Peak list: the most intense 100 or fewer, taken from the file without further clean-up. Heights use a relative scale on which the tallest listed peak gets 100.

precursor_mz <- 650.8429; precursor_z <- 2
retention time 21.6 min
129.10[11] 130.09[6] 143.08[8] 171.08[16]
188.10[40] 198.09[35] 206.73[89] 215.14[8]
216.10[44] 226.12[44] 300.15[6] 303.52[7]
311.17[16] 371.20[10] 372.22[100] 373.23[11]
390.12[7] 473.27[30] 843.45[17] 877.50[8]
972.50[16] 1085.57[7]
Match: NTIEGAEITPQK (prob. 90%)
Molecular formula: C55H93N15O21
Mass error: +3.2 ppm
Cleavages seen: 5 of 11
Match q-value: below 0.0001
Source protein: SAP domain-containing protein (PFDSM3638_07440, A0A5C0XQW6)
Protein positions: 145-156
Order not shown by the fragments: N1-T2, G5-I8, P10-K12
Annotation:
- y1-H2O, 129.10
- y1-NH3, 130.09
- a2, 188.10
- b2-H2O, 198.09
- int. TI, 215.14
- b2, 216.10
- int. PQ, 226.12
- int. IEG, 300.15
- b3-H2O, 311.17
- y3, 372.22
- y3 isotope, 373.23
- y4, 473.27
- y8, 843.45
- y9, 972.50
- y10, 1085.57

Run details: The material is from Pyrococcus furiosus. Conditions of this sample: material: His-tag affinity eluate from cell lysate; genotype: His-tagged rpoD (RNA polymerase subunit D); treatment: pulldown bait: His-tagged RNA polymerase; time: 12 hours growth; medium: half-strength SME with yeast extract, peptone, pyruvate; setting: 95 °C, anaerobic. Proteins were subjected to digestion with trypsin. Measurements were performed with Q Exactive HF as the instrument.